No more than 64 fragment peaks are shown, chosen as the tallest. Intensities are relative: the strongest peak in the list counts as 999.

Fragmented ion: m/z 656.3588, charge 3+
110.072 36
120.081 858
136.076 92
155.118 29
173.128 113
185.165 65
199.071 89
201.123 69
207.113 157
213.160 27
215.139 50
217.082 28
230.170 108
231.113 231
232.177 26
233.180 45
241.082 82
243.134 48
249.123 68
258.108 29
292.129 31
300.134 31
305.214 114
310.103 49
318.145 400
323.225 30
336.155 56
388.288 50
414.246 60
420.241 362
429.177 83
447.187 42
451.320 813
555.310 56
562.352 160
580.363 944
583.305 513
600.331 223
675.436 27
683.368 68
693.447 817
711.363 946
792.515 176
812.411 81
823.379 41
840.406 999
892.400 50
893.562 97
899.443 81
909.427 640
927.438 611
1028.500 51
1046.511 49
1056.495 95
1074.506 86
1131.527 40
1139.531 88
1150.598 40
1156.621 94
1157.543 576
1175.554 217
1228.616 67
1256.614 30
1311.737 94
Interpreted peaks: 451.320 -> y1, 580.363 -> y2, 693.447 -> y3, 792.515 -> y4, 893.562 -> y5, 420.241 -> b1, 583.305 -> b2, 711.363 -> b3, 840.406 -> b4, 927.438 -> b5, 1074.506 -> b6, 1175.554 -> b7, 562.352 -> y2-H2O, 675.436 -> y3-H2O, 823.379 -> b4-NH3, 909.427 -> b5-H2O, 1056.495 -> b6-H2O, 1157.543 -> b7-H2O, 1256.614 -> b8-H2O, 555.310 -> a2, 683.368 -> a3, 812.411 -> a4, 899.443 -> a5, 1046.511 -> a6, 173.128 -> internal TV-CO, 185.165 -> internal VL-CO, 199.071 -> internal ES-H2O, 201.123 -> internal TV, 213.160 -> internal VL, 215.139 -> internal LE-CO, 217.082 -> internal ES, 231.113 -> internal FT-H2O, 243.134 -> internal LE, 249.123 -> internal FT, 258.108 -> internal QE, 292.129 -> internal YQ, 318.145 -> internal SFT-H2O, 336.155 -> internal SFT, 120.081 -> immonium F, 136.076 -> immonium Y, 305.214 -> cleaved tag
Suggested sequence: (+304.21)-DYQESFTVLEK(+304.21), confident
Modified residues: a TMTpro tag on the N-terminus and a TMTpro tag on K11
Molecular formula: C77[13C]14H141N15[15N]4O28
Mass error: +0.1 ppm
Bond coverage: 10 of 10
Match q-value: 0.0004
Source protein: Delta(3,5)-Delta(2,4)-dienoyl-CoA isomerase, mitochondrial (ECH1, A0A9F5J3F1)
Order not fixed by the main ion series: none

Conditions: This sample is of Python bivittatus origin. The proteins underwent trypsin digestion. Spectra from Q Exactive HF-X. Peaks come from MaxQuant's processed lists, in which most multiply charged fragments are given as 1+.